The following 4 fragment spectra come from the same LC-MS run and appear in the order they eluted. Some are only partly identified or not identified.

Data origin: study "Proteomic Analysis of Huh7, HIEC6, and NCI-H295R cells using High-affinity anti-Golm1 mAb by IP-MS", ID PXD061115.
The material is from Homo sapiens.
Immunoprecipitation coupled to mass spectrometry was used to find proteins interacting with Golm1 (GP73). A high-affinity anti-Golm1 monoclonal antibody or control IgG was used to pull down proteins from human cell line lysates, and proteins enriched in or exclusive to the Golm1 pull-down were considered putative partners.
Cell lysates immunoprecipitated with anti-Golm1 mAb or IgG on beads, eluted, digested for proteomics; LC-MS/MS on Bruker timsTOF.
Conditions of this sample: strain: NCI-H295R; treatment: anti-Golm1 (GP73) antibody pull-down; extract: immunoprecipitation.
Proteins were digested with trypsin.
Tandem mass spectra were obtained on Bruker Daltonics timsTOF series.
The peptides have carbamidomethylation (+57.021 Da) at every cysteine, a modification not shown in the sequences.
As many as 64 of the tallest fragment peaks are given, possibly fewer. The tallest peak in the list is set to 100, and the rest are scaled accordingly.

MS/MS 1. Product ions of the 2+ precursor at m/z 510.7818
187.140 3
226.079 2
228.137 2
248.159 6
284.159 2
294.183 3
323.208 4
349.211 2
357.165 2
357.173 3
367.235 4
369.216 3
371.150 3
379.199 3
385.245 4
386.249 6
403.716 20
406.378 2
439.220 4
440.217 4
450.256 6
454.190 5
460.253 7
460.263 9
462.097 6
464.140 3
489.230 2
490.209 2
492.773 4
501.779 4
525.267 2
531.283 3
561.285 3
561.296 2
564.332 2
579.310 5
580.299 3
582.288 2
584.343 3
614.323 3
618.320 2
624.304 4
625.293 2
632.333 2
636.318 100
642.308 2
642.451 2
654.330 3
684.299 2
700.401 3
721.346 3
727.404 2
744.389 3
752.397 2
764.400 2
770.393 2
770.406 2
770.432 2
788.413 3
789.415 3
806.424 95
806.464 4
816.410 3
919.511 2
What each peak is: 248.159 (y2 +TK), 349.211 (y3 +T), 450.256 (y4 +T), 579.310 (y5 +E), 636.318 (y6 +G), 806.424 (y7 +K[+42.0106]), 403.716 (y7^2), 919.511 (y8 +L), 460.263 (y8^2), 385.245 (b3 +TLK[+42.0106]), 561.285 (y5-H2O), 618.320 (y6-H2O), 788.413 (y7-H2O), 367.235 (b3-H2O), 501.779 (precursor-H2O^2)
Sequence: TLK[+42.0106]GETTTK, 0.99

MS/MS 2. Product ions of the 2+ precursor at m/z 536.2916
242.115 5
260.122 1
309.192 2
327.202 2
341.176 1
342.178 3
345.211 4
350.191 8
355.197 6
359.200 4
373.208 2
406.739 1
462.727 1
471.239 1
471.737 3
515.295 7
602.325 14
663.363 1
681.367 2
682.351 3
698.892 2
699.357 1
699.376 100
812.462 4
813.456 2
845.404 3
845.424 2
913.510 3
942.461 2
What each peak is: 602.325 (y6), 699.376 (y7 +P), 350.191 (y7^2), 812.462 (y8 +L), 406.739 (y8^2), 913.510 (y9 +T), 260.122 (b3 +SAT), 373.208 (b4 +L), 681.367 (y7-H2O), 682.351 (y7-NH3), 242.115 (b3-H2O), 355.197 (b4-H2O), 345.211 (a4)
Sequence: SATLPVSPGSR, 0.70; or other, 0.30

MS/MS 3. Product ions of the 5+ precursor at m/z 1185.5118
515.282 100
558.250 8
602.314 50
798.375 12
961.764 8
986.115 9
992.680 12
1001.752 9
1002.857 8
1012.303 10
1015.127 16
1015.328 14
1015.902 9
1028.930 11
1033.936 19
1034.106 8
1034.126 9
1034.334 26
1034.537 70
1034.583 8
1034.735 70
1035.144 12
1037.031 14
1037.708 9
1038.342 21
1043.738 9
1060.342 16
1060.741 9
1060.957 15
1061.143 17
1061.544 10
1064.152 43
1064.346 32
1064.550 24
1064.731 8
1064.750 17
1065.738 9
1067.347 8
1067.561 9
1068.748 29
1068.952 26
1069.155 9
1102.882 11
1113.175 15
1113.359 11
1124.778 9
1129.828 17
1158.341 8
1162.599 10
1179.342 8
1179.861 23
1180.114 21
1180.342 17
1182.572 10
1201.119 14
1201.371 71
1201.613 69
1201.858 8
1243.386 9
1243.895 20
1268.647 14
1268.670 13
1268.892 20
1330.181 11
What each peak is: no ion series assigned
Sequence: unassigned

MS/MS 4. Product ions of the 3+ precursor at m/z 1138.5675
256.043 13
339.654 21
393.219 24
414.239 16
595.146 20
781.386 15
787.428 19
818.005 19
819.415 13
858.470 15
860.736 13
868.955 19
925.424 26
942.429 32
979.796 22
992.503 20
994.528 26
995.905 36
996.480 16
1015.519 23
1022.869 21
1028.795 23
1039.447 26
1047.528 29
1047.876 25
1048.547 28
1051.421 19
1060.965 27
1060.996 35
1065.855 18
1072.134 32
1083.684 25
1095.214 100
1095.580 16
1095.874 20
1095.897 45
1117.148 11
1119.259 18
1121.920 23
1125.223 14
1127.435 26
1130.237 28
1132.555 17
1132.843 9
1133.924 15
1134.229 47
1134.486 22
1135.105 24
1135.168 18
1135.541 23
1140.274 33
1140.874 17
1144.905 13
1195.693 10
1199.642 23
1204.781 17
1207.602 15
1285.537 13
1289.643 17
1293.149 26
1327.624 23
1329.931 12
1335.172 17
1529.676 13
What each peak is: no ion series assigned
Sequence: not identified